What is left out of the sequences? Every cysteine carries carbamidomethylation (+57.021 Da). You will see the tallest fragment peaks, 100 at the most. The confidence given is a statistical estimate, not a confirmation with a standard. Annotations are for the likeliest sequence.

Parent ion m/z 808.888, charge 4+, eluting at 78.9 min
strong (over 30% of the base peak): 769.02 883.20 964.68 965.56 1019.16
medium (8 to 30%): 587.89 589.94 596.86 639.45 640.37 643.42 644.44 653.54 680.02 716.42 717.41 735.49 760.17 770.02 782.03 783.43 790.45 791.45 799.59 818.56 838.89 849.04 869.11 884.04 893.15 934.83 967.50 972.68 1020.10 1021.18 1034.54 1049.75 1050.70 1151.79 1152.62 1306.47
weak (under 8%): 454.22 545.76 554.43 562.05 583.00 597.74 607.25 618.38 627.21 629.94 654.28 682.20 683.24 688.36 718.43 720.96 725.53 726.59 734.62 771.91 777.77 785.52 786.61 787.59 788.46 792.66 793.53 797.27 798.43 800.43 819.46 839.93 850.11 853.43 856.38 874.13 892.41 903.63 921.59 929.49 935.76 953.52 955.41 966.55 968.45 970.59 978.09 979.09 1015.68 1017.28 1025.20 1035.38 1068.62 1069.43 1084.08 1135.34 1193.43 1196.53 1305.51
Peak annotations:
y4: 454.22
y9: 967.50
y10 +T: 1068.62
y14^2: 769.02
y15^2 +V: 818.56
y16^2 +E: 883.20
y17^2 +Y: 964.68
y18^2 +I: 1021.18
y19^2 +G: 1049.75
y21^2 +GF: 1151.79
b10: 1135.34
b11^2 +G: 596.86
b12 +I: 1305.51
b12^2: 653.54
b14^2 +YE: 799.59
b15^2 +V: 849.04
y9+i: 968.45
Interpretation: M(ox)GEDMHTIGFGIYEVPEELTGQTNIHLGK (50%); or MGEDM(ox)HTIGFGIYEVPEELTGQTNIHLGK (45%)
Positional isomers that this scan does not fully resolve.

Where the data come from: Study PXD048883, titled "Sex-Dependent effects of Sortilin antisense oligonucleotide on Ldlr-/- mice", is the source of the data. Sample from Mus musculus. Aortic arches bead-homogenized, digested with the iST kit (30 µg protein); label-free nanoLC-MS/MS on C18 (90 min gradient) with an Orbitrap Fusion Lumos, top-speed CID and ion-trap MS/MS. Conditions of this sample: material: aortic arch; genotype: Ldlr knockout; medium: high-fat diet; time: 15 weeks of treatment; treatment: control antisense oligonucleotide (ASO-CT). Digestion of the proteins employed trypsin. Fragmentation: CID; instrument: Orbitrap Fusion Lumos. Fragment masses are of low resolution, good to about 0.5 m/z.